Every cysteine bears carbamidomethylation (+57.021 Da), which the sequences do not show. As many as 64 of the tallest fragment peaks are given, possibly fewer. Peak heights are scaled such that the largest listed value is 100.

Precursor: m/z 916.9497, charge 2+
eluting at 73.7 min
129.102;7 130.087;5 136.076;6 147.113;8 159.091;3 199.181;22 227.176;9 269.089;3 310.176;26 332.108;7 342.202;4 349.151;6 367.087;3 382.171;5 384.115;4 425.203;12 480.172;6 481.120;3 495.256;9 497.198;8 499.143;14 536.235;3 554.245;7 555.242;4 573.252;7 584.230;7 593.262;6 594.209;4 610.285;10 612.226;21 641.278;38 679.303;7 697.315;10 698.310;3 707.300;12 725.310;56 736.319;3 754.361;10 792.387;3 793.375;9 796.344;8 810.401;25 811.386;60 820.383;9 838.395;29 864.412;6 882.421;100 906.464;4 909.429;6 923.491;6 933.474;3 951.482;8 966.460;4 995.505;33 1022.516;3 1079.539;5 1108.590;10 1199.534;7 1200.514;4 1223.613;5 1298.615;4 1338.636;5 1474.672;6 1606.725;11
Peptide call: LLDH[+15.9949]DDLIAGLSEDYK (prob. 90%)
Modifications: oxidation on H4 | Calculated mass: 1831.8840 Da | Bonds covered: 14 of 15 | Protein match: Putative lipoprotein (PBR_1964, D8DWD4) | Residues: 80-95 | Neutral mass: 1831.885 Da | Stretches of unproven order: none
Interpreted peaks:
129.102;7[y1-H2O+] 130.087;5[y1-NH3+] 136.076;6[immonium Y] 147.113;8[y1+] 159.091;3[unassigned] 199.181;22[a2+] 227.176;9[b2+] 269.089;3[int. DH[+15.9949]] 310.176;26[y2+] 332.108;7[int. SED] 342.202;4[b3+] 349.151;6[unassigned] 367.087;3[unassigned] 382.171;5[int. LDH[+15.9949]] 384.115;4[int. DH[+15.9949]D] 425.203;12[y3+] 480.172;6[unassigned] 481.120;3[unassigned] 495.256;9[b4+] 497.198;8[int. LDH[+15.9949]D] 499.143;14[int. DH[+15.9949]DD] 536.235;3[y4-H2O+] 554.245;7[y4+] 555.242;4[unassigned] 573.252;7[unassigned] 584.230;7[unassigned] 593.262;6[unassigned] 594.209;4[unassigned] 610.285;10[b5+] 612.226;21[unassigned] 641.278;38[y5+] 679.303;7[unassigned] 697.315;10[a6+] 698.310;3[unassigned] 707.300;12[b6-H2O+] 725.310;56[b6+] 736.319;3[unassigned] 754.361;10[y6+] 792.387;3[unassigned] 793.375;9[y7-H2O+] 796.344;8[unassigned] 810.401;25[a7+] 811.386;60[y7+] 820.383;9[b7-H2O+] 838.395;29[b7+] 864.412;6[y8-H2O+] 882.421;100[y8+] 906.464;4[unassigned] 909.429;6[unassigned] 923.491;6[unassigned] 933.474;3[b8-H2O+] 951.482;8[b8+] 966.460;4[unassigned] 995.505;33[y9+] 1022.516;3[b9+] 1079.539;5[b10+] 1108.590;10[y10+] 1199.534;7[unassigned] 1200.514;4[unassigned] 1223.613;5[y11+] 1298.615;4[unassigned] 1338.636;5[y12+] 1474.672;6[y13-NH3+] 1606.725;11[y14+]

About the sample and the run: Sample source (organism): Segatella baroniae B14. Conditions of this sample: strain: B14; material: cells; medium: M2-B. The sample was digested using trypsin. Tandem mass spectra were obtained on Q Exactive HF by means of HCD fragmentation.